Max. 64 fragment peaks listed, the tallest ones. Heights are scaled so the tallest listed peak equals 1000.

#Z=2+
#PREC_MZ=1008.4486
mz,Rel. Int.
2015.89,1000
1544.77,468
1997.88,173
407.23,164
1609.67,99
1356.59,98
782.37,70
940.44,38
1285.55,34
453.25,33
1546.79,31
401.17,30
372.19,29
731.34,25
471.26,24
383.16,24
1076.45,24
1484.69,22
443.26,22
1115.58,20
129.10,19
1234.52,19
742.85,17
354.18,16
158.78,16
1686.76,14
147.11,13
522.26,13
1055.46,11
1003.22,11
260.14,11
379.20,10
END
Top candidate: EAEAMKATEDGTPYDPYK, probability 99%
Matched intensity: 67%; Cleavages seen: 11 of 17; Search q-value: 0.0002; Protein match: Oxysterol-binding protein 1 (OSBP, P22059); Location: 751-768; Protein's organism: Homo sapiens; Measured neutral mass: 2014.883 Da
Marked peaks:
2015.89 → precursor
407.23 → y3
1609.67 → b15
1356.59 → y12
782.37 → y6
940.44 → y8
1285.55 → y11
401.17 → b4
731.34 → b7
383.16 → b4-H2O
1076.45 → b10
1484.69 → y13
129.10 → y1-H2O
1234.52 → b12
742.85 → y13++
1686.76 → y15
147.11 → y1
522.26 → y4
1055.46 → y9

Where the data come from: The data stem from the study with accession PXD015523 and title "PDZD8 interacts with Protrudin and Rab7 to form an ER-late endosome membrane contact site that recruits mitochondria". In terms of species, the sample is from Homo sapiens. The protease here was trypsin. Tandem mass spectra were obtained on Q Exactive Plus. Fragment m/z values are singly charged equivalents where a charge could be assigned, and as recorded otherwise.